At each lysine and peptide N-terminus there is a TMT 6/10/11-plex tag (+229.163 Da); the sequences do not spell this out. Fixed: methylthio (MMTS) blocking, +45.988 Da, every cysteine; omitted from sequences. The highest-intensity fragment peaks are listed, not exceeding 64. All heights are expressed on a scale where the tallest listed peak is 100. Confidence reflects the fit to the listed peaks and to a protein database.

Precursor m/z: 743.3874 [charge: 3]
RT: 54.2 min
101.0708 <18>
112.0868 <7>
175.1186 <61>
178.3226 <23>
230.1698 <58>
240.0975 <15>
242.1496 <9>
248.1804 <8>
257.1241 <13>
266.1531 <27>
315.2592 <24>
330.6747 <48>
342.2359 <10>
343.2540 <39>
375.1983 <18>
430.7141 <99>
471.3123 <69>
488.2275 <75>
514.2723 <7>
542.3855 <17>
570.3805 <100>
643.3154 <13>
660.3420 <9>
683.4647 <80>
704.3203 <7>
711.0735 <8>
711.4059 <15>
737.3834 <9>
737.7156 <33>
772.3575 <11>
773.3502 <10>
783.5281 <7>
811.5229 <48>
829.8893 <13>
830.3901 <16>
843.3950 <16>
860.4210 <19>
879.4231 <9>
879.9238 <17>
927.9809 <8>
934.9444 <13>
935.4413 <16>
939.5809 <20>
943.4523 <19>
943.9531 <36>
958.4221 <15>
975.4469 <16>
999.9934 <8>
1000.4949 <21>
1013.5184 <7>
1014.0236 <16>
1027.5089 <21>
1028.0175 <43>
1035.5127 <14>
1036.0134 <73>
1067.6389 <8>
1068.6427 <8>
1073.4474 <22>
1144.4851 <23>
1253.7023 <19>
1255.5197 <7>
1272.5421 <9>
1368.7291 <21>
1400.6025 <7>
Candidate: IQVLQQQADDAEERAER
Chance of being right: 99%
Alternatives: none in contention
PTMs: only the fixed ones
Molecular formula: C89[13C]4H155N28[15N]O34
Calculated monoisotopic mass: 2227.1396 Da
Precursor mass error: +0.4 ppm
Matched intensity: 81%
Neutral mass: 2227.140 Da
Order not fixed by the main ion series: A8-D9, A11-E12, A15-E16
Annotated peaks: {"imm Q": 101.0708, "imm R-NH3": 112.0868, "y1": 175.1186, "intact tag": 230.1698, "int. LQ": 242.1496, "int. QQ": 257.1241, "y4²⁺": 266.1531, "a1": 315.2592, "y5²⁺": 330.6747, "b1": 343.2540, "y3": 375.1983, "y7²⁺": 430.7141, "b2": 471.3123, "y8²⁺": 488.2275, "y4-NH3": 514.2723, "a3": 542.3855, "b3": 570.3805, "y5-NH3": 643.3154, "y5": 660.3420, "b4": 683.4647, "precursor-H2O³⁺": 737.3834, "precursor-NH3³⁺": 737.7156, "y6-NH3": 772.3575, "y13²⁺": 773.3502, "a5": 783.5281, "b5": 811.5229, "y14²⁺": 829.8893, "y14²⁺ M+1": 830.3901, "y7-NH3": 843.3950, "y7": 860.4210, "y15²⁺": 879.4231, "y15²⁺ M+1": 879.9238, "y16-NH3²⁺": 934.9444, "y16-NH3²⁺ M+1": 935.4413, "b6": 939.5809, "y16²⁺": 943.4523, "y16²⁺ M+1": 943.9531, "y8-NH3": 958.4221, "y8": 975.4469, "b7": 1067.6389, "b7 M+1": 1068.6427, "y9-NH3": 1073.4474, "y10-NH3": 1144.4851, "b9": 1253.7023, "y11-NH3": 1272.5421, "b10": 1368.7291, "y12-NH3": 1400.6025}

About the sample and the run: Organism of origin: Mus musculus. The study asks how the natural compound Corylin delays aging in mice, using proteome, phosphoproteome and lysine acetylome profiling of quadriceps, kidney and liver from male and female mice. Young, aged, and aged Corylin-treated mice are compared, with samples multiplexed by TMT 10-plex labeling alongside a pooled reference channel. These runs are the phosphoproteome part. Sample details: strain: C57BL/6J; material: quadriceps muscle; extract: TiO2 phosphopeptide enrichment (acetyl-lysine flow-through); sex: female; mixed groups: young, aged, aged + Corylin, pooled reference. The protein sample was treated with trypsin for digestion. Data were collected on Orbitrap Fusion Lumos.